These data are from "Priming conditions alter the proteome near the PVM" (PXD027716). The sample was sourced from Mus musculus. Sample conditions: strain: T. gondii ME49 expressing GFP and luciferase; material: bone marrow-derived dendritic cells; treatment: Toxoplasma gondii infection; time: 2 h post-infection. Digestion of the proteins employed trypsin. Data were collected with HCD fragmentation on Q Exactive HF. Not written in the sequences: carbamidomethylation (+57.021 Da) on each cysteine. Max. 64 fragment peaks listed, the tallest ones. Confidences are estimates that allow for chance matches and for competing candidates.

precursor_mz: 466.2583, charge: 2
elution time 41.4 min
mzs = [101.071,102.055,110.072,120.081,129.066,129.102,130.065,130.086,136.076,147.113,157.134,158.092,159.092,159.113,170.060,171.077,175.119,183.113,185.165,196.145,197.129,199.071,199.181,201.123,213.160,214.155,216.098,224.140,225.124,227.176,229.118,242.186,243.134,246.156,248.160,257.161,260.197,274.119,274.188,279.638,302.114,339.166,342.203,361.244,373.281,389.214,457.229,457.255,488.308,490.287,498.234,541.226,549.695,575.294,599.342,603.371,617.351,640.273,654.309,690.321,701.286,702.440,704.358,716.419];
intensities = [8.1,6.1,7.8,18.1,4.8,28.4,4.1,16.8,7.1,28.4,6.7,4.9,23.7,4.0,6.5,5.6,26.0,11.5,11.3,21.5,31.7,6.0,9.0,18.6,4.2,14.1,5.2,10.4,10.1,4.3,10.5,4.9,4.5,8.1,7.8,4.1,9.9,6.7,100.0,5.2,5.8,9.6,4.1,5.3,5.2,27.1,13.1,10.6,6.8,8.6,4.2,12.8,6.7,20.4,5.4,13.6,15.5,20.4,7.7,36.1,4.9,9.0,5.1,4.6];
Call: QSVEDILK
Confidence: 99%
Modified residues: none
Protein match: Phosphoglucomutase-1 (Pgm1, Q9D0F9)
Marked peaks:
101.071	a1
102.055	immonium E
129.102	y1-H2O
130.086	y1-NH3
147.113	y1
199.071	b2-NH3
216.098	b2
242.186	y2-H2O
260.197	y2
373.281	y3
457.255	precursor-H2O++
488.308	y4
541.226	b5-H2O
599.342	y5-H2O
617.351	y5
654.309	b6-H2O
716.419	y6